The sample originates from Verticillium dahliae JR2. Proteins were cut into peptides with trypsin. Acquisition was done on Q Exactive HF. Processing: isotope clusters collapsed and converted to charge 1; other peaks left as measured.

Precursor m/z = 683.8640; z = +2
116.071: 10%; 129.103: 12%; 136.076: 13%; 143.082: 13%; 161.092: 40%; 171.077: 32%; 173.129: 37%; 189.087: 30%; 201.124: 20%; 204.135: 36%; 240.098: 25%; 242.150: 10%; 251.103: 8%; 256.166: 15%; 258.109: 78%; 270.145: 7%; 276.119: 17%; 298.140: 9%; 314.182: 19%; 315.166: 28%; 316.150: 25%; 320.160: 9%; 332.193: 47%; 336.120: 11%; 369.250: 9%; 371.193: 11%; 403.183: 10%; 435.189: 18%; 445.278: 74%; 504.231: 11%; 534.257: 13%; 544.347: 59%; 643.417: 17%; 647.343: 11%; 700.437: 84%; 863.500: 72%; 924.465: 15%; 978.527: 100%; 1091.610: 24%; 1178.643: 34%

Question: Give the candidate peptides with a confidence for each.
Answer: TSSLDYGVVLQGK
Probability correct: 0.99
Competing matches: none

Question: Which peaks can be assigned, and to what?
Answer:
mz,ion
204.135,y2
332.193,y3
445.278,y4
544.347,y5
643.417,y6
700.437,y7
863.500,y8
978.527,y9
1091.610,y10
1178.643,y11
189.087,b2
276.119,b3
504.231,b5
129.103,y1-H2O
314.182,y3-H2O
315.166,y3-NH3
171.077,b2-H2O
258.109,b3-H2O
371.193,b4-H2O
161.092,a2
173.129,int. SL-CO
201.124,int. SL
242.150,int. LQ
256.166,int. GVV
298.140,int. SLD-H2O
316.150,int. SLD
320.160,int. YGV
336.120,int. DYG
369.250,int. GVVL
403.183,int. SSLD
435.189,int. DYGV
136.076,imm. Y

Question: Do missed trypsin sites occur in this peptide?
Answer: No site was missed.

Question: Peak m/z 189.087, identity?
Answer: mz=189.087; ion=b2; description=the first 2 residues (TS), charge 1+

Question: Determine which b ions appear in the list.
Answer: b2, b3 and b5.